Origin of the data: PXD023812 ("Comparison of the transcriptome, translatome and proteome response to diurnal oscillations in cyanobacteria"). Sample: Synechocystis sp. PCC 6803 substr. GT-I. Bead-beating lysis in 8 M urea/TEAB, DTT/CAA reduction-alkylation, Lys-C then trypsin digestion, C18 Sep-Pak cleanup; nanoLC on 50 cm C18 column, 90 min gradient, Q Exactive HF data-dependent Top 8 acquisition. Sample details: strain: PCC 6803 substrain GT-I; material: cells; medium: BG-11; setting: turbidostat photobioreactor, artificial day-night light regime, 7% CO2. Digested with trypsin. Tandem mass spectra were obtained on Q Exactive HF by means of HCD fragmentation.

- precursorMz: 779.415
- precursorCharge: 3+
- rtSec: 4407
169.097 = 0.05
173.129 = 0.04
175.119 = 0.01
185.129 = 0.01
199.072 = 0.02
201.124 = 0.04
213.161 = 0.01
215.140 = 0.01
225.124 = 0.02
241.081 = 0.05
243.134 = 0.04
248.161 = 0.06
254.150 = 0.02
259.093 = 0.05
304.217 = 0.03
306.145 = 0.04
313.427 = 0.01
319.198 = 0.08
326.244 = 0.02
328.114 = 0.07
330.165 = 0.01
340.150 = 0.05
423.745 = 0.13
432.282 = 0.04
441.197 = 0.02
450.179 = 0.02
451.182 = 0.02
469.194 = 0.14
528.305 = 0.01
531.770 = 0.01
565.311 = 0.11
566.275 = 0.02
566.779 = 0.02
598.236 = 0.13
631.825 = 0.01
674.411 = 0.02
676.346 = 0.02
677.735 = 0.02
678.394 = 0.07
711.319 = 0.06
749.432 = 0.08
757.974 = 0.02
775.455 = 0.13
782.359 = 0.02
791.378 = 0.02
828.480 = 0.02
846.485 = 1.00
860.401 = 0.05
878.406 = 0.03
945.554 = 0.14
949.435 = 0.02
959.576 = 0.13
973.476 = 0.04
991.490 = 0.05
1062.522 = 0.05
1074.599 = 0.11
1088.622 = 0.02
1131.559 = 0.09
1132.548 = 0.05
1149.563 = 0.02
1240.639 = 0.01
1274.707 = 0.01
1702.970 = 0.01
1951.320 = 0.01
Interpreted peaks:
int(PA)	169.097
int(SL-CO)	173.129
y(1)	175.119
b(2)	185.129
int(SL)	201.124
int(LE-CO)	215.140
int(LE-H2O)	225.124
int(LE)	243.134
int(SLE)	330.165
y(8)(2+)	423.745
int(AAC[Carbamidomethyl]F)	450.179
y(5)	565.311
b(6)	676.346
y(6)	678.394
y(7)	749.432
b(7)	791.378
y(8)	846.485
b(8)-H2O	860.401
b(8)	878.406
y(9)	945.554
b(9)-H2O	973.476
b(9)	991.490
b(10)	1062.522
y(10)	1074.599
b(11)-H2O	1131.559
b(11)	1149.563
y(12)	1274.707
Candidate: LAAC[Carbamidomethyl]FLDSLASLEVPAIGYGIR
Estimated confidence: near certain
PTMs: carbamidomethylation on C4
Intensity explained: 61%
Backbone bonds with an ion: 14 of 21
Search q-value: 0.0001
From protein: Alpha-1,4 glucan phosphorylase (glgP, P73546)
Residues: 153-174
Precursor neutral mass: 2335.223 Da
Residues the ladder does not order: L1-A2, A3-L6, G18-I21